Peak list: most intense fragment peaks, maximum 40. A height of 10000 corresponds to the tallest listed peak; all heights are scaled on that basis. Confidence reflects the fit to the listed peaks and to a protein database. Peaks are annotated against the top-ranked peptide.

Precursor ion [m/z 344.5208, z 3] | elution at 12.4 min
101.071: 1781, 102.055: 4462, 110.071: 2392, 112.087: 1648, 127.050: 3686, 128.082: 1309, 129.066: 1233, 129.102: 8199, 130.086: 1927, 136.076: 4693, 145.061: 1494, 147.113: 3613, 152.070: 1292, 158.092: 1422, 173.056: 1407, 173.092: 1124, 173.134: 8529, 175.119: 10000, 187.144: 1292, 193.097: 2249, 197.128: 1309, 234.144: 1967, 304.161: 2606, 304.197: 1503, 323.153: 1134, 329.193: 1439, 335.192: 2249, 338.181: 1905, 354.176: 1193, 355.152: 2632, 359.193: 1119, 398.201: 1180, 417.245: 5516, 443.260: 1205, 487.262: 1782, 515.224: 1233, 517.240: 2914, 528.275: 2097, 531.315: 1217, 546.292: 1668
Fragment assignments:
175.12 → y(1)
304.16 → y(2)
417.25 → y(3)
546.29 → y(4)
158.09 → y(1)-NH3
528.28 → y(4)-H2O
398.20 → b(4)-NH3
101.07 → immonium Q
102.06 → immonium E
112.09 → immonium R-NH3
Possible sequences:
1) KSAQAELER (0.99)
Formula: C42H74N14O16 | Precursor error: -0.1 ppm | Cleavages seen: 4 of 8 | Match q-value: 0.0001 | Order not shown by the fragments: K1-A5

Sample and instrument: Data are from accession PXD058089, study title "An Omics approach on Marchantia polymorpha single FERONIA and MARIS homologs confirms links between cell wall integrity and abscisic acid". The sample was obtained from Marchantia polymorpha. Proteolysis: trypsin. Recorded with HCD fragmentation (instrument: Q Exactive Plus).